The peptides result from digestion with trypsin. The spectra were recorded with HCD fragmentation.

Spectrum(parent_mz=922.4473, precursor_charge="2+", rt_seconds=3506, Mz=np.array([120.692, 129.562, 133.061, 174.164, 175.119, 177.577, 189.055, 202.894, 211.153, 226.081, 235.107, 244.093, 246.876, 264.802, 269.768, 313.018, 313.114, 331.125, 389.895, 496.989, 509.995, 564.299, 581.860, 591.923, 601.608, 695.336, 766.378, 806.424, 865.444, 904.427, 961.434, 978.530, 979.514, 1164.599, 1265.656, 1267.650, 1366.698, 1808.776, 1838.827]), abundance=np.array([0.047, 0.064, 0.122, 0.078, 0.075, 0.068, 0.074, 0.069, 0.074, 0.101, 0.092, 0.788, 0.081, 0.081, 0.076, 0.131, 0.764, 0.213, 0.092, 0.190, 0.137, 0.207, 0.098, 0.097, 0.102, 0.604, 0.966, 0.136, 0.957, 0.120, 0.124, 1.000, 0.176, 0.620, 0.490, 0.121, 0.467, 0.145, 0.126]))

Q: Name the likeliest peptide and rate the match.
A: DQSFTTWLVAMNTTTK
Est. probability: 99%
Other contenders: none

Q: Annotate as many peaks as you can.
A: 226.081 is b2-H2O; 235.107 is internal SF; 244.093 is b2; 313.114 is b3-H2O; 331.125 is b3; 564.299 is y5; 695.336 is y6; 766.378 is y7; 865.444 is y8; 961.434 is b8-H2O; 978.530 is y9; 1164.599 is y10; 1265.656 is y11; 1366.698 is y12

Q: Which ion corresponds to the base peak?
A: mz=978.530; ion=y9; description=the last 9 residues (LVAMNTTTK), charge 1+

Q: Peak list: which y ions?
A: y5, y6, y7, y8, y9, y10, y11 and y12.